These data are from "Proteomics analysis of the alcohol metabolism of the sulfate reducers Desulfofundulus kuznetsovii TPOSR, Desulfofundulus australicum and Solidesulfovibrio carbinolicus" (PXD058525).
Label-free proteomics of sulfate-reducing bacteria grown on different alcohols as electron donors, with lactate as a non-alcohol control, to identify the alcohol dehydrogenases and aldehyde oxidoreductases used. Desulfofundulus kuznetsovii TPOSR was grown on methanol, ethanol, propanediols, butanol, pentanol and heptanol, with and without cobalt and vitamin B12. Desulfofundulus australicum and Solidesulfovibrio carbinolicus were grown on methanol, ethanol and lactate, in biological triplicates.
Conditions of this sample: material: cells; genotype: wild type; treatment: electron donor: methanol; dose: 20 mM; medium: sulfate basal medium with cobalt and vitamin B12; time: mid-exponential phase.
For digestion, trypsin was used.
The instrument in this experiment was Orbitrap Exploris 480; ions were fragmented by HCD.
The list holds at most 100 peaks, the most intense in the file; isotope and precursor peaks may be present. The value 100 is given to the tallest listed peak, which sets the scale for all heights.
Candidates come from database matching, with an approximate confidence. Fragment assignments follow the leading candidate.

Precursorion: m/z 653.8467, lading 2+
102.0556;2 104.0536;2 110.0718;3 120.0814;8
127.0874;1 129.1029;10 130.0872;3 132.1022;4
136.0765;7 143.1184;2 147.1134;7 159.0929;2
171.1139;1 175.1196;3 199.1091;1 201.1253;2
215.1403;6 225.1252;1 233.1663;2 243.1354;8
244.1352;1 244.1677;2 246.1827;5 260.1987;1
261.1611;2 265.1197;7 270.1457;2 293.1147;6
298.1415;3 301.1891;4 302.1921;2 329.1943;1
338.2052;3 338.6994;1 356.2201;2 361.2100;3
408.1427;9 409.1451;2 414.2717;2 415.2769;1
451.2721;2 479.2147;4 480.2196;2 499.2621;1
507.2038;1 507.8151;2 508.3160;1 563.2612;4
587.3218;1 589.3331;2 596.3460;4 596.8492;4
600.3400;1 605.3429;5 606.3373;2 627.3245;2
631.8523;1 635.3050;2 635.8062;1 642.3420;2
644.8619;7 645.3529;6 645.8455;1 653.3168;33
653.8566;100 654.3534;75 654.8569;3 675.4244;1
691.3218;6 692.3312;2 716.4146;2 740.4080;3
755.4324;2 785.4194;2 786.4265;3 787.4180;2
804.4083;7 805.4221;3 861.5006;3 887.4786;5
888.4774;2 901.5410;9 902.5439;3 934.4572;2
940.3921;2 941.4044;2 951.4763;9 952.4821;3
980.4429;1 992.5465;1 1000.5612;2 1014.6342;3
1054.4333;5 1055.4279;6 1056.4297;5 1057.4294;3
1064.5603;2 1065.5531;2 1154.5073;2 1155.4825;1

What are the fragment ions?
  102.0556 a1+
  104.0536 M immonium
  120.0814 F immonium
  175.1196 y1+
  215.1403 a2+
  225.1252 b2-H2O+
  243.1354 b2+
  329.1943 y3+
  338.2052 b3-H2O+
  356.2201 b3+
  499.2621 y5-CH4SO+
  563.2612 y5+
  627.3245 y6-CH4SO+
  691.3218 y6+
  692.3312 y6+ isotope
  740.4080 y7-CH4SO+
  804.4083 y7+
  887.4786 y8-CH4SO+
  888.4774 y8-CH4SO+ isotope
  934.4572 y8-NH3+
  951.4763 y8+
  952.4821 y8+ isotope
  1000.5612 y9-CH4SO+
  1064.5603 y9+

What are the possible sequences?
{"ELIFLQSM(ox)GPR": 0.99}

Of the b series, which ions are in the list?
b2 and b3.